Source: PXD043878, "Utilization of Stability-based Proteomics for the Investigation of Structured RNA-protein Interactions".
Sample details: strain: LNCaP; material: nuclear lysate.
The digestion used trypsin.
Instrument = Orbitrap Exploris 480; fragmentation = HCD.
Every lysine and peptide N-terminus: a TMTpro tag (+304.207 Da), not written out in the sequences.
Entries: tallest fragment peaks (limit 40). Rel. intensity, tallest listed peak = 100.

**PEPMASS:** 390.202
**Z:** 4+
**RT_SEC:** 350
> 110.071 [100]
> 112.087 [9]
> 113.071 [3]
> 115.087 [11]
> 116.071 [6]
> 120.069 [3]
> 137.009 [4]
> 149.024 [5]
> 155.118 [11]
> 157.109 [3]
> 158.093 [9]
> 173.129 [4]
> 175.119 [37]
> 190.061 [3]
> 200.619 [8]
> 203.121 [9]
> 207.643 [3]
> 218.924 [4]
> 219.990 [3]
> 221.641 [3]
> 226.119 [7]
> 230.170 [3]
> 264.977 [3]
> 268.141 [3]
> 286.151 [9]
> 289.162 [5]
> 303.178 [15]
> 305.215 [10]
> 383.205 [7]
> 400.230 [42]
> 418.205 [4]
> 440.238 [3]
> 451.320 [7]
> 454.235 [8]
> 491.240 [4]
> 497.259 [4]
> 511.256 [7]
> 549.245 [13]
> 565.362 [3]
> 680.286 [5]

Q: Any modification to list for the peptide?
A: Nope.

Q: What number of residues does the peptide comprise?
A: 10 residues.

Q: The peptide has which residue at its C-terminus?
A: R = arginine.

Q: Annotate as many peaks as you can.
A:
mz,ion
110.071,H immonium
112.087,R-NH3 immonium
157.109,y1-H2O+
158.093,y1-NH3+
175.119,y1+
200.619,y3++
226.119,int. PQ
286.151,y2-NH3+
303.178,y2+
305.215,intact tag
383.205,y3-NH3+
400.230,y3+
454.235,b5++
511.256,b6++

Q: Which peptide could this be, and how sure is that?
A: MRADENHPQR 99%

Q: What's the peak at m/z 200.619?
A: The signal at m/z 200.619 is annotated y3++: the last 3 residues (PQR), charge 2+.